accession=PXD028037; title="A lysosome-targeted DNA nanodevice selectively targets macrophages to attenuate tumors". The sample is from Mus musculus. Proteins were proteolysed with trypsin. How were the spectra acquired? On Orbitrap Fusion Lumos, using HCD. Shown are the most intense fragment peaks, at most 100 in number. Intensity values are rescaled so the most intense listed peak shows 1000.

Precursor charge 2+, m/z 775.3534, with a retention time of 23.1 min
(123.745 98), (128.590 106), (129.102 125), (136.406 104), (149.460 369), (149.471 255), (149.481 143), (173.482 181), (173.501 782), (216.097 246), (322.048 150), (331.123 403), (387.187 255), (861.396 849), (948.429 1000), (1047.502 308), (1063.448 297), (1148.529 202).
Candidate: SQDATVSPGSEQSEK 0.90
Chemical formula: C61H100N18O29
Calculated monoisotopic mass: 1548.6904 Da
Intensity explained: 58%
Bonds covered: 6 of 14
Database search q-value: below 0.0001
Residues whose order the peaks leave open: S1-Q2, P8-K15
Peak identities: 948.429 y9, 861.396 y8, 331.123 b3, 1047.502 y10, 387.187 int DATV, 216.097 b2, 1148.529 y11, 129.102 y1-H2O